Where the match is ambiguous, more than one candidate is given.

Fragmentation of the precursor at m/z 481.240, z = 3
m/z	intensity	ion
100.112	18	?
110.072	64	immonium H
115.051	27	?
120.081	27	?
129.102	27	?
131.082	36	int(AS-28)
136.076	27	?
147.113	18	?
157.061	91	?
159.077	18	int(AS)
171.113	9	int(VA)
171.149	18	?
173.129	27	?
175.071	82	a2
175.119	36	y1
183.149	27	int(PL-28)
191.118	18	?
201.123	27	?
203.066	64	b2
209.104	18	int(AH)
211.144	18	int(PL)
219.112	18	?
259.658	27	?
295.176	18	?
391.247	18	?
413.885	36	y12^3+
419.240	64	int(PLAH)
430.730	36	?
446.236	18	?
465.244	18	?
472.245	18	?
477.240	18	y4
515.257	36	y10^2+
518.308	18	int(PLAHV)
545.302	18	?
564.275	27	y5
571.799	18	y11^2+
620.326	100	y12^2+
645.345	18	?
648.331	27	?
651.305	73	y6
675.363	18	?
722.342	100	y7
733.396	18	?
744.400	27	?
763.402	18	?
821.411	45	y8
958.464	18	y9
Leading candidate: SDPLAHVASSSQSR
Probability: 0.99
Alternative assignments: nothing close
Mods: none
Monoisotopic mass: 1440.6957 Da
Bond coverage: 10 of 13
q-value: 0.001
From protein: Potassium channel subfamily T member 1 (Kcnt1, Q6ZPR4)
Observed mass: 1440.698 Da
Residues the ladder does not order: S1-D2, S11-S13

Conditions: The sample derives from Mus musculus. Protein digestion was performed with trypsin. Spectra were acquired on Q Exactive.